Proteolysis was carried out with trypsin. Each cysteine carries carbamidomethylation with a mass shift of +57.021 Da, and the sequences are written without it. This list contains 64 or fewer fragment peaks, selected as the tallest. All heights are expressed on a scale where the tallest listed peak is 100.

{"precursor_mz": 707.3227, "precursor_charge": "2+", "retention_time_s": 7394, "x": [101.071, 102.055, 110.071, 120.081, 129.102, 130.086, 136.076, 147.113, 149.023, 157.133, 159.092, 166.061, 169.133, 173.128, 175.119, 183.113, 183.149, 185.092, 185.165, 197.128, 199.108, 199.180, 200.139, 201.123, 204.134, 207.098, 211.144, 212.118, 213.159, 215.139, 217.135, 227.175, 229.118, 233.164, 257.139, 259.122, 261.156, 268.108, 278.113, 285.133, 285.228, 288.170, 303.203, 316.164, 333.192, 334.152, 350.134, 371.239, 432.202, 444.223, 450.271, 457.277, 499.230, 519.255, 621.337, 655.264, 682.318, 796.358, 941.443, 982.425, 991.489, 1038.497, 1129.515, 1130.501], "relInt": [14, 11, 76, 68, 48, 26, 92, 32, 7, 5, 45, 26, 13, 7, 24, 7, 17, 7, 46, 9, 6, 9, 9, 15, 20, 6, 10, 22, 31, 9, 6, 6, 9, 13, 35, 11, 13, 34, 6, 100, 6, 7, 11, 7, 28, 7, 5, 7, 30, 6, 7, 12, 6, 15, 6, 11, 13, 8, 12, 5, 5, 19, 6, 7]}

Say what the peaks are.
mz,ion
147.113,y1 +K
333.192,y2 +W
519.255,y4 +GE
682.318,y5 +Y
796.358,y6 +N
1129.515,y8 +FW
285.133,b2 +FH
432.202,b3 +F
129.102,y1-H2O
130.086,y1-NH3
316.164,y2-NH3
444.223,y3-H2O
257.139,a2
278.113,int(NY)
334.152,int(FW)
350.134,int(YGE)
102.055,immonium E
110.071,immonium H
120.081,immonium F
136.076,immonium Y
159.092,immonium W

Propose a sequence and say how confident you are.
FHFWNYGEWK
ID confidence: 99%

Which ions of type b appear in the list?
b2 and b3.